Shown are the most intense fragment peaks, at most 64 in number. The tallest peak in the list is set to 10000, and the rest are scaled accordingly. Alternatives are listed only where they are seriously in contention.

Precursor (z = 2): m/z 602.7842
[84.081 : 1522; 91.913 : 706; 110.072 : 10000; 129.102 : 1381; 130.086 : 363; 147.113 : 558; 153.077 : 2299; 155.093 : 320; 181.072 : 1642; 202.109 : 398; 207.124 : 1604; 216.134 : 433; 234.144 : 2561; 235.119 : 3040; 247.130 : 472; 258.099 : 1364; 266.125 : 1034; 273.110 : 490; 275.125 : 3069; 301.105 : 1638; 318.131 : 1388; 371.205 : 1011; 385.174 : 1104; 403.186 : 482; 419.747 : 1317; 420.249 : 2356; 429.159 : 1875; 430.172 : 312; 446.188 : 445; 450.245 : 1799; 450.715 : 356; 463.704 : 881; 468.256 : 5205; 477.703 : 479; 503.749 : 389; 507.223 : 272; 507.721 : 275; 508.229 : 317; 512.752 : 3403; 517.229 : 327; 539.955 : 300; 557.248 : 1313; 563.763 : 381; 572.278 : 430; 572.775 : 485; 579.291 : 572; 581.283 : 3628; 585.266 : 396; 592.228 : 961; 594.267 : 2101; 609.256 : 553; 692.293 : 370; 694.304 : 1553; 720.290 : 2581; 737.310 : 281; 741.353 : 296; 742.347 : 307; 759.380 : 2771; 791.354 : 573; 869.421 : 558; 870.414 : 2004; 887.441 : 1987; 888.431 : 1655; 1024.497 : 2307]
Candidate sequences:
1) (carb)-HHQYQPHSK 99%
Chemical formula: C52H73N19O15 | Calculated mass: 1203.5534 Da | Species: Homo sapiens | Order not fixed by the main ion series: none
Peak assignments: immonium H = 110.072, y4 = 468.256, y8 2+ = 512.752, PH internal = 235.119, y6 = 759.380, b5-NH3 = 720.290, y2 = 234.144, y8 = 1024.497, a1 = 153.077, p-NH3 2+ = 594.267, y7-NH3 = 870.414, y7 = 887.441, b3-NH3 = 429.159, y4-H2O = 450.245, b1 = 181.072, PH-CO internal = 207.124, immonium K-NH3 = 84.081, b2 = 318.131, y1-H2O = 129.102, HQYQ internal = 557.248, HQ internal = 266.125, y3 = 371.205, b4-NH3 = 592.228, y5-NH3 = 579.291, y1 = 147.113, y7-H2O = 869.421, b4 = 609.256, b7-NH3 2+ = 477.703, b3 = 446.188, y2-H2O = 216.134, y8-H2O 2+ = 503.749, y1-NH3 = 130.086, y6-NH3 = 742.347, b5 = 737.310

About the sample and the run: Sample origin: Homo sapiens. Proteins were subjected to digestion with trypsin. Fragmentation was done with HCD.